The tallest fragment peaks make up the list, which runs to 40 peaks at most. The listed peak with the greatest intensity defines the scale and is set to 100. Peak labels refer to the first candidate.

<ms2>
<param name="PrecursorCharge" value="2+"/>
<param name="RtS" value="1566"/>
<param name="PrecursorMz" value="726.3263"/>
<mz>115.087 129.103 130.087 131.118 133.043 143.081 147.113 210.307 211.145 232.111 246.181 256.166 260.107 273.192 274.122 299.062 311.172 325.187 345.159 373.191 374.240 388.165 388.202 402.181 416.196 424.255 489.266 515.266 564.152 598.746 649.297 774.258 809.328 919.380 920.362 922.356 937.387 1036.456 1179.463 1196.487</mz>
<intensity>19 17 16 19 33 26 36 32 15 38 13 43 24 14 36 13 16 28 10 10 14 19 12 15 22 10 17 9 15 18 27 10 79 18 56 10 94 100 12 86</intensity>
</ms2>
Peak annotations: y(1) = 147.113 | y(2) = 246.181 | y(3) = 374.240 | y(4) = 489.266 | y(5) = 649.297 | y(6) = 809.328 | y(7) = 937.387 | y(8) = 1036.456 | y(9) = 1196.487 | y(9)++ = 598.746 | b(2) = 143.081 | b(3) = 256.166 | b(4) = 416.196 | b(5) = 515.266 | y(1)-H2O = 129.103 | y(1)-NH3 = 130.087 | y(7)-H2O = 919.380 | y(7)-NH3 = 920.362 | y(9)-NH3 = 1179.463 | a(2) = 115.087 | a(4) = 388.202 | int C(cam)V-CO = 232.111 | int C(cam)V = 260.107 | int IC(cam) = 274.122 | int AIC(cam) = 345.159 | int IC(cam)V = 373.191 | int C(cam)VQ = 388.165 | int QC(cam)C(cam)D = 564.152 | imm C(cam) = 133.043
Call: AAIC(cam)VQC(cam)C(cam)DQVK
Conf.: 99%
Other possibilities: nothing close
Molecular formula: C57H98N18O20S3
Bonds covered: 10 of 11
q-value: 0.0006
From protein: DUF47 domain-containing protein (H16_A2274, Q0K9F0)
Neutral mass: 1450.638 Da
Cleavage: one end was not made by the enzyme

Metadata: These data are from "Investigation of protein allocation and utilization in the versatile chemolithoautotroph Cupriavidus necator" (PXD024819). The sample under study is from Cupriavidus necator H16. Recorded for this sample: strain: H16 (DSM 428); genome: GCA_000009285.2; material: whole cells; setting: chemostat steady state; medium: minimal medium, ammonium limitation (fructose carbon source); dilution rate: 0.20 per hour. enzyme=trypsin. The spectra come from Q Exactive HF, and fragmentation was by HCD.